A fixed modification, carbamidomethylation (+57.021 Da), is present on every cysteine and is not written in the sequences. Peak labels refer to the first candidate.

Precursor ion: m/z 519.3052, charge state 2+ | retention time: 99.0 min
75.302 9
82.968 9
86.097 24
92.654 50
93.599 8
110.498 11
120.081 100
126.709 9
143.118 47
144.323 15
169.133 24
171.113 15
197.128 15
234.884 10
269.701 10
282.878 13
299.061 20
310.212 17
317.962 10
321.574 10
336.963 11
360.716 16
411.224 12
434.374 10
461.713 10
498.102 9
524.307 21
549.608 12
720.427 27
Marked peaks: 411.22 y3 +YTK, 524.31 y4 +L, 720.43 y6 +PV, 360.72 y6^2, 171.11 b2 +GI, 143.12 a2, 169.13 internal PV-CO, 197.13 internal PV, 310.21 internal PVL, 86.10 Imm-L/I, 120.08 Imm-F
Proposed peptide: GIFPVLYTK (almost certain, 98%)
Elemental formula: C52H80N10O12
Mass error: +0.1 ppm
Bonds covered: 4 of 8
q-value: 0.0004
Species: Sparus aurata
Observed mass: 1036.596 Da
Residues the ladder does not order: G1-I2, P4-V5, Y7-K9

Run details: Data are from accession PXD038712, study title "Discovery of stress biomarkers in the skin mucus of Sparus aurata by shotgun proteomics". The sample was obtained from Sparus aurata. Conditions of this sample: material: skin mucus; treatment: hypoxia. The peptides result from digestion with trypsin. Run on Q Exactive.